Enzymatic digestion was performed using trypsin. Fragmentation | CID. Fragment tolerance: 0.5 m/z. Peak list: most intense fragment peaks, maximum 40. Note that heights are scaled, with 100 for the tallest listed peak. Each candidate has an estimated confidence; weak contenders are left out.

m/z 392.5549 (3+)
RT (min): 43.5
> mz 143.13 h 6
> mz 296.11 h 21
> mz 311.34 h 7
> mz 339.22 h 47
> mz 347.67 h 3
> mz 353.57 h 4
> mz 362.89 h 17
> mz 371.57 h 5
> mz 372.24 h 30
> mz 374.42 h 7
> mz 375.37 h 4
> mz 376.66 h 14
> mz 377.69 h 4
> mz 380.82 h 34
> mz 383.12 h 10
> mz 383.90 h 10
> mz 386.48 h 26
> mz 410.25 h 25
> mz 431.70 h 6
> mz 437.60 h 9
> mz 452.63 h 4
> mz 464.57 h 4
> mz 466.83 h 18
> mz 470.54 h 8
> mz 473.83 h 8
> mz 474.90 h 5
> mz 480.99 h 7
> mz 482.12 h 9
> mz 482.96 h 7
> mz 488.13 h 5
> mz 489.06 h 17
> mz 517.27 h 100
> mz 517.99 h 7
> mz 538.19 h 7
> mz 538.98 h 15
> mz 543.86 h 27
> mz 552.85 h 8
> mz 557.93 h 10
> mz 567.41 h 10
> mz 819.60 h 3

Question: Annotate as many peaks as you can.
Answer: [(296.11, "y5++"), (353.57, "y6++"), (819.60, "y7"), (410.25, "y7++"), (466.83, "y8++"), (517.27, "y9++"), (552.85, "y10++"), (143.13, "b2"), (470.54, "b5"), (543.86, "y10-H2O++"), (339.22, "b4-H2O"), (567.41, "b6-H2O")]

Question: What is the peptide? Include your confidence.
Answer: AATIIDAEHVK(+8) (near certain)

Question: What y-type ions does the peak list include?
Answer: y5, y6, y7, y8, y9 and y10.

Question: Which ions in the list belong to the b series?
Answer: b2 and b5.

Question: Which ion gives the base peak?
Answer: For m/z 517.27, the assignment is y9++: the last 9 residues (TIIDAEHVK), charge 2+.

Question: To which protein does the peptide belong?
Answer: Methionine--tRNA ligase (metG, P67578), residues 565 to 575.